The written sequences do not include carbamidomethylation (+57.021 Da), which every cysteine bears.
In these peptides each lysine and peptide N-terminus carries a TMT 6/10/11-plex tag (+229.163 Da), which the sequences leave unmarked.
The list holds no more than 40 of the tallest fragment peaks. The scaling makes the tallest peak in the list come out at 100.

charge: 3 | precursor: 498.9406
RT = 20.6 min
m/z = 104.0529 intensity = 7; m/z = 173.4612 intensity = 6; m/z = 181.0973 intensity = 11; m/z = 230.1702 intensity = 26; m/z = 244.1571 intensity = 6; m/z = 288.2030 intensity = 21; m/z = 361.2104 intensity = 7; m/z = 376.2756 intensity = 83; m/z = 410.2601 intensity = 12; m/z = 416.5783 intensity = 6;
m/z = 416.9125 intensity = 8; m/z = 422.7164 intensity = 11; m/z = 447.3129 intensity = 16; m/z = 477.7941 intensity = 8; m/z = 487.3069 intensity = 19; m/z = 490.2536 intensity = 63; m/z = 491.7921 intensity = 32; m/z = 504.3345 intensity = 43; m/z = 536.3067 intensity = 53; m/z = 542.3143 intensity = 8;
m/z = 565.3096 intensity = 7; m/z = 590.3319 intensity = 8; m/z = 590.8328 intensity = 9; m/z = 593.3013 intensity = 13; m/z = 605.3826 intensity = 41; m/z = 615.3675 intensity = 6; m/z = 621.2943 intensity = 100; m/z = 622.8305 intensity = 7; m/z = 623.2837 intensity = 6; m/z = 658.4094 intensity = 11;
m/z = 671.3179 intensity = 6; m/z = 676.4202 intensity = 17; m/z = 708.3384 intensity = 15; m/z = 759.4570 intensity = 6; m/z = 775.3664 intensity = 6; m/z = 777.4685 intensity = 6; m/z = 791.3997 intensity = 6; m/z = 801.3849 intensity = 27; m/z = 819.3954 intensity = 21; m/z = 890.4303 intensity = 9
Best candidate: MEMPTATQK
Certainty: 99%
Mods: only the fixed ones | Theoretical neutral mass: 1493.7988 Da | Precursor error: +0.8 ppm | Bonds covered: 8 of 8 | Protein match: Ropporin-1-like protein (ROPN1L, Q96C74) | Protein positions: 61-69 | Order not shown by the fragments: none
Peak labels: imm(M) at 104.0529; intact tag at 230.1702; y2-NH3^2+ at 244.1571; b1 at 361.2104; y1 at 376.2756; y2-NH3 at 487.3069; b2 at 490.2536; y2 at 504.3345; a3 at 593.3013; y3 at 605.3826; b3 at 621.2943; y4-H2O at 658.4094; y4 at 676.4202; y5-H2O at 759.4570; y5 at 777.4685; a5 at 791.3997; b5-H2O at 801.3849; b5 at 819.3954; b6 at 890.4303

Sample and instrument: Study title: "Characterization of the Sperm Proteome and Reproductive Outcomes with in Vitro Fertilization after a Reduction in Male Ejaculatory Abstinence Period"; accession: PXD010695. The sample was sourced from Homo sapiens. Recorded for this sample: material: sperm from semen; clinical group: normal. Enzyme: trypsin. For these measurements the instrument was Orbitrap Fusion and fragmentation was done by HCD.